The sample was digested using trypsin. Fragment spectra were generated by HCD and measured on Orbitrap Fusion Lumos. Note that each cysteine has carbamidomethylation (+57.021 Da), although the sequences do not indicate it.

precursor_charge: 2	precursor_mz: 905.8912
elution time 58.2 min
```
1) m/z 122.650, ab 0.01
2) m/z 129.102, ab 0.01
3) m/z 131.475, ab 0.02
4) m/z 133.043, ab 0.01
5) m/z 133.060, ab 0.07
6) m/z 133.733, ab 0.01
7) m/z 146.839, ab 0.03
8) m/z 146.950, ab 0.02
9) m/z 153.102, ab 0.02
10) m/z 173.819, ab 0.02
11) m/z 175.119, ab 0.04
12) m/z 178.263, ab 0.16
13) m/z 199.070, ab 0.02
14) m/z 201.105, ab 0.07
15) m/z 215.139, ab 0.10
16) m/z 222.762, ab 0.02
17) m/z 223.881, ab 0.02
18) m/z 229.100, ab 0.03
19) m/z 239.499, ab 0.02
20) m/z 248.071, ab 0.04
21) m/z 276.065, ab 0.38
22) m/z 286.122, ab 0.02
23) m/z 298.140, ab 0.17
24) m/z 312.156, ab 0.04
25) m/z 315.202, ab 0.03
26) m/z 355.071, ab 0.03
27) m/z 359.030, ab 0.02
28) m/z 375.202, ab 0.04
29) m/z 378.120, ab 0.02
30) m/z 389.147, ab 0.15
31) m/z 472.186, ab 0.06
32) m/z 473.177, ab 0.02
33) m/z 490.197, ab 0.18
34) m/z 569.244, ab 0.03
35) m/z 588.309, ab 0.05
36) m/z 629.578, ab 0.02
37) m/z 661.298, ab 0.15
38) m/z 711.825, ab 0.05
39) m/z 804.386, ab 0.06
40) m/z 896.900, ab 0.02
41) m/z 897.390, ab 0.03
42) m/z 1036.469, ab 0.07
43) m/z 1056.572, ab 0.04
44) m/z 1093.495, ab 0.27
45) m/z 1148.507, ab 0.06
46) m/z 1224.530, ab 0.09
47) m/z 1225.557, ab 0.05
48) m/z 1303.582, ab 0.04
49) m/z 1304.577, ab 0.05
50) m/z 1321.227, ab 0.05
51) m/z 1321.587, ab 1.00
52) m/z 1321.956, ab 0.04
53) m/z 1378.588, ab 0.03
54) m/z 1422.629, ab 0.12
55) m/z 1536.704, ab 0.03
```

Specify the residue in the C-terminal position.
R, arginine.

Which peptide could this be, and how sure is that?
DCLTPMGMTSENVAER
Match confidence: almost certain, 99%

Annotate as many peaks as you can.
y1: 175.119
y3: 375.202
y5: 588.309
y7: 804.386
y9: 1036.469
y10: 1093.495
y11: 1224.530
y12: 1321.587
y12(2+): 661.298
y13: 1422.629
y13(2+): 711.825
b2: 276.065
b3: 389.147
b4: 490.197
y12-18: 1303.582
y12-17: 1304.577
b4-18: 472.186
b5-18: 569.244
a2: 248.071
precursor-17(2+): 897.390
int PM-28: 201.105
int LT: 215.139
int PM: 229.100
int PMG: 286.122
immonium C(cam): 133.043

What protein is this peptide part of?
3-ketoacyl-CoA thiolase A, peroxisomal (Acaa1a, Q921H8), residues 176 to 191.

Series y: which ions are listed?
y1, y3, y5, y7, y9, y10, y11, y12 and y13.

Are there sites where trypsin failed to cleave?
The peptide contains none.

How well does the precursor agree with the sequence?
That is an error of -0.9 ppm, since the calculated m/z is 905.8921.